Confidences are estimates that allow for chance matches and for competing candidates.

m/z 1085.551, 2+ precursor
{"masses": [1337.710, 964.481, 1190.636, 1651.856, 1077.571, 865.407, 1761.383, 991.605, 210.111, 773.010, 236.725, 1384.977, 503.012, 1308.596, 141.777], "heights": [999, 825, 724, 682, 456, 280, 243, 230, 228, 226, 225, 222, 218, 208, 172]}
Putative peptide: TGFNVENAFLIVAQDVYNR
Assignment confidence: probable
Lower-ranked matches: none found
Formula: C98H148N26O30 | Monoisotopic mass: 2169.0855 Da | Cleavages seen: 6 of 18 | Protein: Ras-related protein Rab-39B (LOC113500058, A0A7E5W8I0) | Order taken from the database: T1-V5, E6-A8, A13-R19
Peak identities:
- 865.41: y7
- 964.48: y8
- 1077.57: y9
- 1190.64: y10
- 1337.71: y11
- 1651.86: y14

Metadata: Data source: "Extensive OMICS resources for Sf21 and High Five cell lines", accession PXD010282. The study covers Spodoptera frugiperda and Trichoplusia ni. Sample details: strain: High Five; material: cells; extract: tryptic peptides, high pH reversed-phase prefractionated; method: MaxQuant Andromeda peak list, HCD FTMS. Enzyme used for proteolysis: trypsin. Processing: isotope clusters collapsed and converted to charge 1; other peaks left as measured.